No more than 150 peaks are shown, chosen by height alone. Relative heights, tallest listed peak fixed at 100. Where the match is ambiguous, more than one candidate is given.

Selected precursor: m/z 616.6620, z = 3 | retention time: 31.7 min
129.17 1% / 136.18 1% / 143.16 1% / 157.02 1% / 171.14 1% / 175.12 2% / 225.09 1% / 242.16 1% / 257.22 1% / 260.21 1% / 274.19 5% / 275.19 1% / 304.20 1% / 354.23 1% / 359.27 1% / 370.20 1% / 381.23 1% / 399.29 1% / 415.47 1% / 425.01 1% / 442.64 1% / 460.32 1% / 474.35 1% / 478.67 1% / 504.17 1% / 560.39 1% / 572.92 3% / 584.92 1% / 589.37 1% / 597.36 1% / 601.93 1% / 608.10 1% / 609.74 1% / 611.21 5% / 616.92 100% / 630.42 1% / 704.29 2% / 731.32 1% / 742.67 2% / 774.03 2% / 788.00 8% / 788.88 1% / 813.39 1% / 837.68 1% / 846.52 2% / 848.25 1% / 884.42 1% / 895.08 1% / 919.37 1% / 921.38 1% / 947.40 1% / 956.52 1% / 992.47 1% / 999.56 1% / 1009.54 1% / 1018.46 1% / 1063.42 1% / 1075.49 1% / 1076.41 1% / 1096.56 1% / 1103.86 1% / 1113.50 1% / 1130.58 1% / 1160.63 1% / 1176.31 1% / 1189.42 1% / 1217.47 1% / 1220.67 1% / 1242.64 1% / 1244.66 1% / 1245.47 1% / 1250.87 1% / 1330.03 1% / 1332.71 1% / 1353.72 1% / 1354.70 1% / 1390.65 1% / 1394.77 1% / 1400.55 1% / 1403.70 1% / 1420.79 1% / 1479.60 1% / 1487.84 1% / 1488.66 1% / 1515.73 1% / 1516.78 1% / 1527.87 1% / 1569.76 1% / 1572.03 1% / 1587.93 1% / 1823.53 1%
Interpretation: RFGVEDGSVAGLRTEVR (prob. 0.99)
Modified residues: none
Mass error: -0.4 ppm
Backbone bonds with an ion: 13 of 16
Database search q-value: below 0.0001
Observed mass: 1846.964 Da
Order not shown by the fragments: G3-V4, L12-R13, T14-E15
Ion assignments:
129.17	a1
157.02	y1-H2O
175.12	y1
257.22	y2-NH3
274.19	y2
304.20	b2
381.23	b7²⁺
425.01	b8²⁺
460.32	b4
474.35	b9²⁺
504.17	y4
572.92	y11²⁺
589.37	b5
630.42	y12²⁺
704.29	b6
788.00	b15²⁺
813.39	y7-NH3
846.52	y16²⁺
848.25	b8
884.42	y8-NH3
947.40	b9
1018.46	b10
1075.49	b11
1076.41	b11 M+1

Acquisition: Proteins were subjected to digestion with trypsin. Which instrument and fragmentation? Orbitrap Fusion and HCD. MS2 resolution: low (0.5 m/z tolerance).